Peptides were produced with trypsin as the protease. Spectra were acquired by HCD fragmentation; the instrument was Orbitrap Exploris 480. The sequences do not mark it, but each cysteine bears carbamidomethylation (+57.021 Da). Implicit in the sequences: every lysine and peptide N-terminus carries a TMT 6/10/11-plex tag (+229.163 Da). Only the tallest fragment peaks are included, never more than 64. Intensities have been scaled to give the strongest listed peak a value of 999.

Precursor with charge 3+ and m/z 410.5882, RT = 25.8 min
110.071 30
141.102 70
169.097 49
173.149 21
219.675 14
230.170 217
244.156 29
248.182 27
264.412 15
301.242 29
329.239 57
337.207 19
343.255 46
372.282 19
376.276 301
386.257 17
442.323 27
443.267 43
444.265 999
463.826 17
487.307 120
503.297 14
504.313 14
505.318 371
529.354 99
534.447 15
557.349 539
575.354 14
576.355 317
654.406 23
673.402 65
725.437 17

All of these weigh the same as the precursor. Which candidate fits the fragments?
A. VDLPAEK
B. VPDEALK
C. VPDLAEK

A, namely VDLPAEK. Count of matched b and y ions: 10 for A, 2 for B and 6 for C.

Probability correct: 0.99
Fragment matches: {"376.276": "y1", "505.318": "y2", "576.355": "y3", "673.402": "y4", "337.207": "y4(2+)", "329.239": "b1", "444.265": "b2", "557.349": "b3", "654.406": "b4", "725.437": "b5", "487.307": "y2-H2O", "244.156": "y2-H2O(2+)", "301.242": "a1", "529.354": "a3", "141.102": "internal PA-CO", "169.097": "internal PA", "230.170": "cleaved tag"}